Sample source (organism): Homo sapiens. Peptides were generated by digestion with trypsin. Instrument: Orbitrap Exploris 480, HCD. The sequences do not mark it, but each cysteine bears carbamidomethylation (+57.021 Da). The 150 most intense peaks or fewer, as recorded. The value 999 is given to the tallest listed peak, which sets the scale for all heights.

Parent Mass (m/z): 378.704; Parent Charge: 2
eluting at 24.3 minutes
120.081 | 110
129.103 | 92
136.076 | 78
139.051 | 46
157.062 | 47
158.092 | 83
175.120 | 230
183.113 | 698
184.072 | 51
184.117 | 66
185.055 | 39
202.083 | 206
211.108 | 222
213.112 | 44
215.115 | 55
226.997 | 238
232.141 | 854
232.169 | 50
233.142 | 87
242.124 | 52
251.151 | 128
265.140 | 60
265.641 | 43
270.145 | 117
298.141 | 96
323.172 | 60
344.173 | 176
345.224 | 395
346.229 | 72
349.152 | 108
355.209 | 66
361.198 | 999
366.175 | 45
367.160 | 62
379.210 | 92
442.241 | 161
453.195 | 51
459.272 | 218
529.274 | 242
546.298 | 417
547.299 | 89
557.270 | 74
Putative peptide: (-17.03)-QVSNIGR
Match confidence: 99%
Modified residues: cyclisation to pyroglutamate on the N-terminus
Theoretical neutral mass: 755.3926 Da
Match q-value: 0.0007
Organism: Homo sapiens
Observed mass: 755.393 Da
Stretches of unproven order: Q1-V2
Assignments: 158.092 (y1-NH3), 175.120 (y1), 183.113 (a2), 184.072 (internal SN-H2O), 184.117 (a2 M+1), 202.083 (internal SN), 211.108 (b2), 215.115 (y2-NH3), 232.141 (y2), 233.142 (y2 M+1), 265.140 (y5-NH3++), 265.641 (y5-NH3++ M+1), 270.145 (a3), 298.141 (b3), 345.224 (y3), 346.229 (y3 M+1), 442.241 (y4-NH3), 459.272 (y4), 529.274 (y5-NH3), 546.298 (y5), 547.299 (y5 M+1)